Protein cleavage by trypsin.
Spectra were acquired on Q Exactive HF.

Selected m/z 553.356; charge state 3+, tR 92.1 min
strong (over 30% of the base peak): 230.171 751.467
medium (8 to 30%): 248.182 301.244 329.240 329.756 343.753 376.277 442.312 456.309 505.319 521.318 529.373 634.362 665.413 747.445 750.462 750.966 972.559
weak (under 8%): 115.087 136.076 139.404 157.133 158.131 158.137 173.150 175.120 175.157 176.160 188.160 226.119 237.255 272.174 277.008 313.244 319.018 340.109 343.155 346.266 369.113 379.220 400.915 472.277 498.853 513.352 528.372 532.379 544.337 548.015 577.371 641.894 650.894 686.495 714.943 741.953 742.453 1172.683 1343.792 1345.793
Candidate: (tmt)-VK(tmt)PQLEEK(tmt) (high)
Formula: C67[13C]12H135N14[15N]3O20
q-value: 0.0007
Neutral mass: 1657.046 Da
Annotated peaks: y1 (376.277), y2 (505.319), y3 (634.362), y4 (747.445), y6 (972.559), y7^2+ (665.413), b1 (329.240), b2 (686.495), b2^2+ (343.753), b4^2+ (456.309), b6^2+ (577.371), b7^2+ (641.894), a1 (301.244), cleaved tag (230.171)